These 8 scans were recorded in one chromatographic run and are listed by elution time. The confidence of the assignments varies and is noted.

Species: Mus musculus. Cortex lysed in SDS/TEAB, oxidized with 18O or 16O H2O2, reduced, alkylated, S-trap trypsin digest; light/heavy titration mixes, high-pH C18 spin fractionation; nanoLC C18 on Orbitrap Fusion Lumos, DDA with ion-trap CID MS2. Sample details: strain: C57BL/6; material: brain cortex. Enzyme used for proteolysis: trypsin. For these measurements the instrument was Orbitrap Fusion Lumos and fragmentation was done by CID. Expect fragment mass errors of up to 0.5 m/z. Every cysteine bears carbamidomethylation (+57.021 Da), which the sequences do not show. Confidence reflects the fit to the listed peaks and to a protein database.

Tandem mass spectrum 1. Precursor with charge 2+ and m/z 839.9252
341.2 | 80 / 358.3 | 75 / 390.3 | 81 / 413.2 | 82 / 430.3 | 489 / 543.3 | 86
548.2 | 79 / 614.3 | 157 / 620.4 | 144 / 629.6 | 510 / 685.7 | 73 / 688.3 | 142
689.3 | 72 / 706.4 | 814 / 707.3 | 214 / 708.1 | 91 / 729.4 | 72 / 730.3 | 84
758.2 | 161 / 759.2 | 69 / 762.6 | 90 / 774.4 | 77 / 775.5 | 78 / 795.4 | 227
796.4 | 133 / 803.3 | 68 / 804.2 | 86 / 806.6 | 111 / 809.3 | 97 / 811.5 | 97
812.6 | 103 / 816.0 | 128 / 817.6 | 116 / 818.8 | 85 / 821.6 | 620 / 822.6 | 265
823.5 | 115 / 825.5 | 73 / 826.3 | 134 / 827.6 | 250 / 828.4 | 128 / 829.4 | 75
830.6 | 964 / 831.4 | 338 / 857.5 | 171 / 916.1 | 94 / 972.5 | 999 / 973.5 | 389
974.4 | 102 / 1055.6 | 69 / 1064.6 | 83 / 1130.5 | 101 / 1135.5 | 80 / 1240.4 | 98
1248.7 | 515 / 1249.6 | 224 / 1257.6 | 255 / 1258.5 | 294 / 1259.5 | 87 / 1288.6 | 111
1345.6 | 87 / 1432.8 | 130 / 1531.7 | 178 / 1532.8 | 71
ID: RASDLAGSVDTGSAGSVK as its M+1 isotope, firm
Peak identities: 390.3 = y(4)+, 413.2 = b(4)-NH3+, 430.3 = b(4)+, 543.3 = b(5)+, 548.2 = y(6)+, 614.3 = b(6)+, 688.3 = y(8)-H2O+, 706.4 = y(8)+, 707.3 = y(8)+ M+1, 730.3 = a(8)+, 803.3 = y(9)-H2O+, 821.6 = y(9)+, 822.6 = y(9)+ M+1, 830.6 = precursor-H2O++, 857.5 = b(9)+, 972.5 = b(10)+, 973.5 = b(10)+ M+1, 1055.6 = b(11)-H2O+, 1064.6 = y(12)+, 1130.5 = b(12)+, 1135.5 = y(13)+, 1248.7 = y(14)+, 1249.6 = y(14)+ M+1, 1288.6 = b(14)+, 1345.6 = b(15)+, 1432.8 = b(16)+, 1531.7 = b(17)+, 1532.8 = b(17)+ M+1

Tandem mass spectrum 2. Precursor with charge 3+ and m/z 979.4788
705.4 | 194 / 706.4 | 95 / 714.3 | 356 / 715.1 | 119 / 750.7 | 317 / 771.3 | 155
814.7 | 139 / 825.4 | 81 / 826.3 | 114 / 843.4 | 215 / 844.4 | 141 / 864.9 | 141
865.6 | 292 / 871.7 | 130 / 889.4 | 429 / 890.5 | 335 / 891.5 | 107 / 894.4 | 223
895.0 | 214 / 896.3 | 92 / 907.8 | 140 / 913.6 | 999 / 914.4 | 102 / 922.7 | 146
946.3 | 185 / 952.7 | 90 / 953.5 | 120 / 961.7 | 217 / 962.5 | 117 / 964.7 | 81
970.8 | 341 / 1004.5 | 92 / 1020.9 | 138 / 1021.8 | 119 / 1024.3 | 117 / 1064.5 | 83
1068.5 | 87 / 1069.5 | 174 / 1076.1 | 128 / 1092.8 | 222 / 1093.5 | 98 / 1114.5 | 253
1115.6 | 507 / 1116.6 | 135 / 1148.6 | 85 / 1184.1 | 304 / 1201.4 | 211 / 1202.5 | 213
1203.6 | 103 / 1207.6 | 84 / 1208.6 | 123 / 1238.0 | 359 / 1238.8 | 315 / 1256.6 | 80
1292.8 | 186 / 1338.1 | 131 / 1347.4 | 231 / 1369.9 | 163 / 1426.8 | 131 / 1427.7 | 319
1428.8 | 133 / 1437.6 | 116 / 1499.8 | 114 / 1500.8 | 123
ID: TPGPPSSQGSPVDTQ(deam)PAAQKDSSQTLEPK, tentative; alternatively TPGPPSSQ(deam)GSPVDTQPAAQKDSSQTLEPK, speculative; alternatively TPGPPSSQGSPVDTQPAAQ(deam)KDSSQTLEPK, speculative; alternatively TPGPPSSQGSPVDTQPAAQKDSSQTLEPK as its M+1 isotope, speculative
Peak identities (first sequence): 750.7 = y(14)++, 865.6 = y(16)++, 889.4 = y(8)+, 896.3 = b(10)+, 913.6 = y(27)+++, 1004.5 = y(9)+, 1064.5 = y(20)++ or a(12)+, 1114.5 = y(10)-H2O+, 1115.6 = y(10)-NH3+, 1116.6 = y(10)-NH3+ M+1, 1207.6 = b(13)+, 1292.8 = y(25)++, 1347.4 = b(27)++, 1369.9 = y(27)++, 1437.6 = b(15)+, 1499.8 = y(14)+, 1500.8 = y(14)+ M+1

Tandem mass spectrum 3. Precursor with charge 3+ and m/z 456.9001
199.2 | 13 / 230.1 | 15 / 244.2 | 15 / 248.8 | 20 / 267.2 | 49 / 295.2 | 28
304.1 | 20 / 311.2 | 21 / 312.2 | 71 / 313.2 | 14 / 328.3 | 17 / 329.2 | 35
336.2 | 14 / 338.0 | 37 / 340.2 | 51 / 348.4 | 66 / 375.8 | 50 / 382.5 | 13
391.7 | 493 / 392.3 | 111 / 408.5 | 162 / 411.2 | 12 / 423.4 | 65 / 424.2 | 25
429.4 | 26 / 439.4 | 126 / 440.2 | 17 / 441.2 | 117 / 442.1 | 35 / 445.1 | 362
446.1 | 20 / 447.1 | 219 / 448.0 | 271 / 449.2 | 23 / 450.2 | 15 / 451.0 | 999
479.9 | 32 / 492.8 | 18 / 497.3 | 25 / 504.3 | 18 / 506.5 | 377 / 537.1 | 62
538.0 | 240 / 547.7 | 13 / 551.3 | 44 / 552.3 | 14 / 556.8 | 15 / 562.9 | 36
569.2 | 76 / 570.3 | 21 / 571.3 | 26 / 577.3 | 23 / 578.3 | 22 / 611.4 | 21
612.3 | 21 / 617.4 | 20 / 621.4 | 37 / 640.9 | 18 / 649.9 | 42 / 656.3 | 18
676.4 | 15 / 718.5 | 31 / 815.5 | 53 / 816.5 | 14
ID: unidentified

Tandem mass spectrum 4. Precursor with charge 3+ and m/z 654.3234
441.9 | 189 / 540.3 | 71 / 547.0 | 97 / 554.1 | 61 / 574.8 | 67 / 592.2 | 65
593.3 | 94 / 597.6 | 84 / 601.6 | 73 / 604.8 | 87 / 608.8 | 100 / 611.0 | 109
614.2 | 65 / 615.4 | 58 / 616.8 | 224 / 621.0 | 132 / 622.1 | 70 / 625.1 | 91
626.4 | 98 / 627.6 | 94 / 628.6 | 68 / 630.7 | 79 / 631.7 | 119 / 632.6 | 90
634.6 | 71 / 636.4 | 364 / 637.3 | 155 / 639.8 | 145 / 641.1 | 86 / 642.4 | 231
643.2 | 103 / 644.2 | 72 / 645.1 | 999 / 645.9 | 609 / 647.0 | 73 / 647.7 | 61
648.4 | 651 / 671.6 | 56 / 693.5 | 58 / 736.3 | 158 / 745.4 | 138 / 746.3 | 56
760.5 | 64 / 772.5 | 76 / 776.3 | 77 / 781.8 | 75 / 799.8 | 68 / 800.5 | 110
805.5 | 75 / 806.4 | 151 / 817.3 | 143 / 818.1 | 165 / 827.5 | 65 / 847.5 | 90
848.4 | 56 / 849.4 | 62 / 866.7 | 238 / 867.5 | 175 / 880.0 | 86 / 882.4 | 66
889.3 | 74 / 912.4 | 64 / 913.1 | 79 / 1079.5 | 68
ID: ESRDVTQPQAEGTAKEGR as its M+2 isotope, speculative
Peak identities: 611.0 = y(17)+++, 636.4 = y(12)++, 736.3 = y(14)++ or b(14)++, 847.5 = y(8)+, 848.4 = y(8)+ M+1

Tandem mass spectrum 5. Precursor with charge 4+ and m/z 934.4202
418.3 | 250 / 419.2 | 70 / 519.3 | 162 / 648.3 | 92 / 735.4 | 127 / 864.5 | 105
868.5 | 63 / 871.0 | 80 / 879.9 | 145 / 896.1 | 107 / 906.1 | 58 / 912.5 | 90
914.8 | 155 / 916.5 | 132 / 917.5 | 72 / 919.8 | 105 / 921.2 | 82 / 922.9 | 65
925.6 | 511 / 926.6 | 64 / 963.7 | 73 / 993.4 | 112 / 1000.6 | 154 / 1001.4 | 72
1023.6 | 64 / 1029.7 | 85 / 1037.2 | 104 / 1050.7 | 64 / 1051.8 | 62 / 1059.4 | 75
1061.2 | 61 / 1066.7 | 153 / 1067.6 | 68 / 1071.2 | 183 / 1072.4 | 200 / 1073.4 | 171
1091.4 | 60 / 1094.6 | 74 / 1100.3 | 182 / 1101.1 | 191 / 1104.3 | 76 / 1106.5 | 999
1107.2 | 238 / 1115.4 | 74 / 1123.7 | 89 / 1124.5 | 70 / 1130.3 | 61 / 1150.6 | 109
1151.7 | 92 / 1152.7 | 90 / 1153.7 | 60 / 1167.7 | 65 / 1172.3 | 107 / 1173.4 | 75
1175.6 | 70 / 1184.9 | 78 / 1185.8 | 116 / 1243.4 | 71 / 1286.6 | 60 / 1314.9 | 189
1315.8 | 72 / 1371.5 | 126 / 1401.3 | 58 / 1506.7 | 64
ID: VTFSATSQAQELQDPSQHSYYDSGLEESETPSSK as its M+1 isotope, fair; alternatively VTFSATSQAQELQDPSQ(deam)HSYYDSGLEESETPSSK, speculative
Peak identities (first sequence): 418.3 = y(4)+, 419.2 = y(4)+ M+1, 519.3 = y(5)+, 648.3 = y(6)+, 735.4 = y(7)+, 864.5 = y(8)+, 993.4 = y(9)+, 1106.5 = y(10)+, 1150.6 = b(11)+, 1151.7 = b(11)+ M+1, 1172.3 = y(21)++, 1314.9 = b(24)++, 1371.5 = b(25)++, 1506.7 = b(14)+

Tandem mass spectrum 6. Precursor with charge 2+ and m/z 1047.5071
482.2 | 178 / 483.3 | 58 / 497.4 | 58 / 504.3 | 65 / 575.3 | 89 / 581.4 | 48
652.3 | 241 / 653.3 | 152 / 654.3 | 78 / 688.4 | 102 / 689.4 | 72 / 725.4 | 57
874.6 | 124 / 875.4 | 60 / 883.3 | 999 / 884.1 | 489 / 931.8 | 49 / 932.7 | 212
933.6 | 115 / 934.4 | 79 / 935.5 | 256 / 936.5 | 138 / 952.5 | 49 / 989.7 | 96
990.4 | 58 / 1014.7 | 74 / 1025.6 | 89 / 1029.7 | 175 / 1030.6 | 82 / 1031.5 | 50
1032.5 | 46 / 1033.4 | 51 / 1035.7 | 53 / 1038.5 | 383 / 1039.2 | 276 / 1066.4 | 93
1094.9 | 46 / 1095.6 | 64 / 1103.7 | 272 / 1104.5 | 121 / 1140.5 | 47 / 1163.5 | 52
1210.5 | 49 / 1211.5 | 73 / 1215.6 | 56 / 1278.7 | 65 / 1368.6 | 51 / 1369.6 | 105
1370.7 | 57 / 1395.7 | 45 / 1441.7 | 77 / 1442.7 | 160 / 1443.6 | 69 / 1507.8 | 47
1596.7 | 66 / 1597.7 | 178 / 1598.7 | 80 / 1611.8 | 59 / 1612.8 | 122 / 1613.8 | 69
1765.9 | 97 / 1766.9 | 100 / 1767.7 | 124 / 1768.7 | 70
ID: QTVPASDQEM(ox)NSVLAELSR as its M+3 isotope, fair
Peak identities: 497.4 = b(5)+, 504.3 = y(4)+, 575.3 = y(5)+, 688.4 = y(6)+, 874.6 = y(8)+, 931.8 = y(17)++, 1103.7 = b(10)+, 1507.8 = y(13)+

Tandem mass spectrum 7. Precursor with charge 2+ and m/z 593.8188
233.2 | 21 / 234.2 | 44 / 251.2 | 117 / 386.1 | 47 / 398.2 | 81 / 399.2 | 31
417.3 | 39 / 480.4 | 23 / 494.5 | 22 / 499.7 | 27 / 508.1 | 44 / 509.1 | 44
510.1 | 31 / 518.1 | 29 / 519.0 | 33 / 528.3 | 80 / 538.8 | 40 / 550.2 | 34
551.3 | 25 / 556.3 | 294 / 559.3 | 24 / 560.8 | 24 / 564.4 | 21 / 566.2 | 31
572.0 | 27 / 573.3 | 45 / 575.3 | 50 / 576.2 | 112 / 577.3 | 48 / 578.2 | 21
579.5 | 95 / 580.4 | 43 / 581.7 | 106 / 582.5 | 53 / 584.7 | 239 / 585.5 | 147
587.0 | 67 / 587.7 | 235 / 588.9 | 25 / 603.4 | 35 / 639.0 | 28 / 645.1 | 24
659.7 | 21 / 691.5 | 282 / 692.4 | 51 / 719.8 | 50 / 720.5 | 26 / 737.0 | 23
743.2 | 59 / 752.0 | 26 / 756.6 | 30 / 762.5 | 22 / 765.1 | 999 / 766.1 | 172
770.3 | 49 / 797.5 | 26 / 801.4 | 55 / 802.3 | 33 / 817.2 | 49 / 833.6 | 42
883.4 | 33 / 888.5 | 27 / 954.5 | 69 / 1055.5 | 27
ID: NLASPEGTLATL, good
Peak identities: 233.2 = y(2)+, 386.1 = b(4)+, 417.3 = y(4)+, 575.3 = y(6)+, 584.7 = precursor-H2O++, 770.3 = b(8)+, 801.4 = y(8)+, 802.3 = y(8)+ M+1, 883.4 = b(9)+, 888.5 = y(9)+, 954.5 = b(10)+, 1055.5 = b(11)+

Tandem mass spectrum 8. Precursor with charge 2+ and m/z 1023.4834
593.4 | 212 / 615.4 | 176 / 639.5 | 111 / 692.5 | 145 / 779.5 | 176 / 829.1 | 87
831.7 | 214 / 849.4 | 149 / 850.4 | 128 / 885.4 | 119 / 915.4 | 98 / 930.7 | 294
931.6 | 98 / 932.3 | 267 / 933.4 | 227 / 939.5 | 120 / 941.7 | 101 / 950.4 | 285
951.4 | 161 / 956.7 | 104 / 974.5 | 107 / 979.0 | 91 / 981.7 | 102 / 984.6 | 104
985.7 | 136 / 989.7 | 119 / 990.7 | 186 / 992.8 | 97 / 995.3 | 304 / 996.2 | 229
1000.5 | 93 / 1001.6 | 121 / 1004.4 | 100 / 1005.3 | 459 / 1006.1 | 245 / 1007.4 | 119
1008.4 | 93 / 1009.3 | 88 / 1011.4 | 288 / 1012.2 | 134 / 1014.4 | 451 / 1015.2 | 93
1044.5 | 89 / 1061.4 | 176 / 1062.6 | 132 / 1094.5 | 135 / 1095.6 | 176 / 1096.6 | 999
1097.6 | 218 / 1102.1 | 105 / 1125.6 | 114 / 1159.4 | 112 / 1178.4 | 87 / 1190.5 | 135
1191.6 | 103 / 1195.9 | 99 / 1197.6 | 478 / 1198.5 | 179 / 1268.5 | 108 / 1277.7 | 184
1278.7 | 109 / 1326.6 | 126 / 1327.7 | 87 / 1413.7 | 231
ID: EFLNESETPM(ox)ASVGEFLK as its M+2 isotope, good
Peak identities: 593.4 = y(5)+, 615.4 = b(5)-H2O+, 692.5 = y(6)+, 779.5 = y(7)+, 849.4 = b(7)+, 950.4 = b(8)+, 951.4 = b(8)+ M+1, 1014.4 = precursor-NH3++, 1094.5 = y(10)+